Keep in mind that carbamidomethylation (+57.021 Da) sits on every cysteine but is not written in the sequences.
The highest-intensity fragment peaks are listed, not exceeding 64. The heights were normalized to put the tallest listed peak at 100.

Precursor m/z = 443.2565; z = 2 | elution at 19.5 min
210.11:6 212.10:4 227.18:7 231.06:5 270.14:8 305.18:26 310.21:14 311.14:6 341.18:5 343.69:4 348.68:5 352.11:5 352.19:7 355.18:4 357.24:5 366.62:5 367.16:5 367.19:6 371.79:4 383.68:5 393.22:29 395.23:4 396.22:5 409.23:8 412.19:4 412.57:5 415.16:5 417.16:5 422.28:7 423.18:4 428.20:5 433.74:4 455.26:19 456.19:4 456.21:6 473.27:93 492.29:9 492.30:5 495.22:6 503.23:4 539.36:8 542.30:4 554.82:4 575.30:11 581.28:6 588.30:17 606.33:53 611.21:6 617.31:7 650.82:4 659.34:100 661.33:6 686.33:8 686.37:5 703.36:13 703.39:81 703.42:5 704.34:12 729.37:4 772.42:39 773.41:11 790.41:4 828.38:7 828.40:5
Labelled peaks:
  305.18 y3
  473.27 y5
  588.30 y6
  659.34 y7
  772.42 y8
  227.18 b2
  455.26 y5-H2O
  395.23 b4-H2O
  492.29 b5-H2O
Putative peptide: LLADPATGK
Confidence: confident
Could also be: nothing close
Mods: none
Theoretical neutral mass: 884.4967 Da
Explained intensity: 40%
Backbone bonds with an ion: 5 of 8
Source protein: Imidazolonepropionase-related amidohydrolase (CCNA_00302, A0A0H3C5L3)
Measured neutral mass: 884.498 Da
Residues whose order the peaks leave open: P5-A6, T7-K9

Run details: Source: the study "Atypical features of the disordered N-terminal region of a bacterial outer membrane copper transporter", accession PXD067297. The biological source of the sample is Caulobacter vibrioides NA1000. The protease here was trypsin. Mass spectrometer: timsTOF Pro.